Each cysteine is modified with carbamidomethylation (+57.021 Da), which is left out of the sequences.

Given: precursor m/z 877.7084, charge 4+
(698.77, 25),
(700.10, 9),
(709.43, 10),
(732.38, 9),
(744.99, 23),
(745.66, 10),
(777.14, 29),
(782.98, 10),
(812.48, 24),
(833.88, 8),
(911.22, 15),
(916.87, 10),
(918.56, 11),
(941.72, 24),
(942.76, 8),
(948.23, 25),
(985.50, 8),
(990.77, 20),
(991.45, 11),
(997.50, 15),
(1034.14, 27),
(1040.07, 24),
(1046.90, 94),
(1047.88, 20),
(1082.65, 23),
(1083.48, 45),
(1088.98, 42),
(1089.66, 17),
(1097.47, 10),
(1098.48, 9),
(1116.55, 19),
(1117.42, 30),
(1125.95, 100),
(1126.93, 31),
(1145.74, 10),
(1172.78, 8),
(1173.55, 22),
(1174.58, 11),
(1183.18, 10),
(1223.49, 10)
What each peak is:
y14++	833.88
b8	918.56
y16++	941.72
y18++	1046.90
y29+++	1088.98
y20++	1125.95
b10	1145.74
Peptide call: DEFEQLGVKVLGTPIDTIITTEDRELFARAM (90%)
PTMs: none
Chemical formula: C155H251N39O51S
Explained intensity: 33%
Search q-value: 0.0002
From protein: Multifunctional protein ura1 (ura1, Q09794)
Location: 571-601
Species: Schizosaccharomyces pombe
Order not fixed by the main ion series: D1-E2, F3-V8, K9-V10, G12-T13, P14-I15, D16-T17, I18-M31

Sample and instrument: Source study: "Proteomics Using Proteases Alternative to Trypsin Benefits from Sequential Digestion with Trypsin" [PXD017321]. The sample was prepared from Schizosaccharomyces pombe OY26. Experimental condition: strain: oy26; material: whole cell lysate; extract: in-gel digest with AspN. Enzymatic digestion was performed using Asp-N. MS/MS on LTQ Orbitrap Elite, fragmentation by CID. Fragment m/z values are accurate only to about 0.5.